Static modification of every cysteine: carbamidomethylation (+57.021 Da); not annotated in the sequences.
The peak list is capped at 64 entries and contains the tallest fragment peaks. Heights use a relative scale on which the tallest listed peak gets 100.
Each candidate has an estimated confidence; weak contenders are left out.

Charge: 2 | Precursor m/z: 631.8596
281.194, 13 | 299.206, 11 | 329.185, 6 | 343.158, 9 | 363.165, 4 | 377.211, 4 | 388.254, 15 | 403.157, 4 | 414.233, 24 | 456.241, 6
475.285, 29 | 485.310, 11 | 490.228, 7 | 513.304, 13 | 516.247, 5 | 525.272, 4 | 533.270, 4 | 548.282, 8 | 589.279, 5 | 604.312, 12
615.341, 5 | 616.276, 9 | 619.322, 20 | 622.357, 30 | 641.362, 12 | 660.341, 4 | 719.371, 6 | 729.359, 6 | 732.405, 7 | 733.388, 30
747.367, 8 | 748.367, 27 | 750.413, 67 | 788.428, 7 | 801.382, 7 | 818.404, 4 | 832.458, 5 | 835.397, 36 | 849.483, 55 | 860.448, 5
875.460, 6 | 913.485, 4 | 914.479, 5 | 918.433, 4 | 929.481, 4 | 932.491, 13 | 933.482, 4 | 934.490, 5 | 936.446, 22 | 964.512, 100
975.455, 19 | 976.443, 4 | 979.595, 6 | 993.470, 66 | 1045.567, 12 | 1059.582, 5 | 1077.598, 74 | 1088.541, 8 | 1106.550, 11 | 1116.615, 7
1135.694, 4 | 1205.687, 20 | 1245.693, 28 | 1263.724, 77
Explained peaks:
* 388.25 = y4
* 475.29 = y5
* 622.36 = y6
* 750.41 = y7
* 849.48 = y8
* 964.51 = y9
* 1077.60 = y10
* 1205.69 = y11
* 299.21 = b3
* 414.23 = b4
* 513.30 = b5
* 641.36 = b6
* 788.43 = b7
* 875.46 = b8
* 932.49 = b9
* 1045.57 = b10
* 1116.62 = b11
* 732.41 = y7-H2O
* 733.39 = y7-NH3
* 832.46 = y8-NH3
* 1059.58 = y10-H2O
* 281.19 = b3-H2O
* 914.48 = b9-H2O
* 485.31 = a5
* 343.16 = internal-DVQ
* 363.17 = internal-QFS
* 490.23 = internal-DVQF
Leading candidate: GKLDVQFSGLAK (confidence 99%)
Calculated mass: 1261.7030 Da; Precursor error: +1.3 ppm; Protein's organism: Mus musculus; Measured neutral mass: 1261.705 Da; Stretches of unproven order: none

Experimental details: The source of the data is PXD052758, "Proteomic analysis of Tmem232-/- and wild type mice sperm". The sample was prepared from Mus musculus. Proteins were cut into peptides with trypsin. Instrument for these spectra: timsTOF Pro. Multiply charged fragments may be listed at their singly charged m/z, since the data were charge-deconvoluted.